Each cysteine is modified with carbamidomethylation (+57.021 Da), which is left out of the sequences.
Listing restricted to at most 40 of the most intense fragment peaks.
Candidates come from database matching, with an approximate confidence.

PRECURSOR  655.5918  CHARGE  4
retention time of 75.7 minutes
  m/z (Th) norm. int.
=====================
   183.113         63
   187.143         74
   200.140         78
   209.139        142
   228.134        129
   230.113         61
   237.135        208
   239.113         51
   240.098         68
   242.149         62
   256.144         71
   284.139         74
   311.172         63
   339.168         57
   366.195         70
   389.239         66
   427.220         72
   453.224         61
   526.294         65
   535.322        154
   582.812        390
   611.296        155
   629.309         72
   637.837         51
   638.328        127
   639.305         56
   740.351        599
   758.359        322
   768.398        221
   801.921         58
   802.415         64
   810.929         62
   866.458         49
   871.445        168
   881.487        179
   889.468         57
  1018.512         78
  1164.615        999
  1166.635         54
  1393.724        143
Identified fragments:
1164.615 y9
740.351 b6-H2O
582.812 y9++
758.359 b6
768.398 y6
237.135 b2
881.487 y7
871.445 b7
1393.724 y11
209.139 a2
228.134 int(QV)
638.328 y10-NH3++
200.140 int(QV-CO)
284.139 int(PW)
427.220 b7-H2O++
256.144 int(PW-CO)
366.195 b3-H2O
389.239 y3
526.294 y4
802.415 y13-NH3++
242.149 int(LQ)
810.929 y13++
453.224 b4-H2O
230.113 int(TQ)
801.921 y13-H2O++
639.305 b5-H2O
637.837 y10-H2O++
ID: HVFSWTLQQVTQPWLNQHLEK
P(correct): 99%
Competing matches: none close
Intensity explained: 82% | Bonds covered: 10 of 20 | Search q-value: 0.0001 | Source protein: TELO2-interacting protein 2 (Tti2, Q8BGV4) | Neutral mass: 2618.338 Da | Residues whose order the peaks leave open: H1-V2, F3-T6, Q9-V10, T11-Q12, P13-W14, N16-Q17, L19-K21

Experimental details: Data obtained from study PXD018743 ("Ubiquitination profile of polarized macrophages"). The sample derives from Mus musculus. Sample conditions: material: macrophages; treatment: interleukin-4; extract: K-ε-GG ubiquitin remnant peptide enrichment. Peptides were produced with trypsin as the protease. Fragmentation was carried out by HCD, with Q Exactive as the instrument.